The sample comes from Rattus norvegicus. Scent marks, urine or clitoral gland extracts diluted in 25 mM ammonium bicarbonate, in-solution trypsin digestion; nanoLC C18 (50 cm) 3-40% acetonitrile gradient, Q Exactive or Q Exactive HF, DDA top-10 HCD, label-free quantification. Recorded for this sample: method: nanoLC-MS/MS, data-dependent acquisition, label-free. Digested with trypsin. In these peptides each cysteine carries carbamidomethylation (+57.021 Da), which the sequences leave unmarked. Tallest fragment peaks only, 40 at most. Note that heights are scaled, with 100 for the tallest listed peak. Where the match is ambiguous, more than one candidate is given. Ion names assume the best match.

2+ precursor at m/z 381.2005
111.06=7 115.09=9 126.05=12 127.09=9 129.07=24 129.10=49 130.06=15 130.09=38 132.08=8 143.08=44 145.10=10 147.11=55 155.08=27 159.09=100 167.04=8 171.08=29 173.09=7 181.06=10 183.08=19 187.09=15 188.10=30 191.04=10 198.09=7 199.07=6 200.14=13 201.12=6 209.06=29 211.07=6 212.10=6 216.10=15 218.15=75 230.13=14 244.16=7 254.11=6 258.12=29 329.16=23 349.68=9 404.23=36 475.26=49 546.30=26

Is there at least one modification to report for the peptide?
No, nothing to report.

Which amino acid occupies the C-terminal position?
That is lysine (K).

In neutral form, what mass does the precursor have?
Neutral mass: 760.386 Da; formula: (m/z − 1.00728) × 2.

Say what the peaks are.
y1 at 147.11 | y2 at 218.15 | y3 at 404.23 | y4 at 475.26 | y5 at 546.30 | b2 at 216.10 | y1-H2O at 129.10 | y1-NH3 at 130.09 | y2-H2O at 200.14 | y2-NH3 at 201.12 | b2-H2O at 198.09 | b2-NH3 at 199.07 | a2 at 188.10 | internal-AA-CO at 115.09 | internal-AA at 143.08 | internal-TA-CO at 145.10 | internal-TA-H2O at 155.08 | internal-TA at 173.09 | internal-AW-CO at 230.13 | internal-AW at 258.12 | internal-AAW at 329.16 | immonium W at 159.09

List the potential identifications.
1. NTAAWAK - 99%

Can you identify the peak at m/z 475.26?
Peak at m/z 475.26, assigned y4: the last 4 residues (AWAK), charge 1+.

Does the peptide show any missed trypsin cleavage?
No site was missed.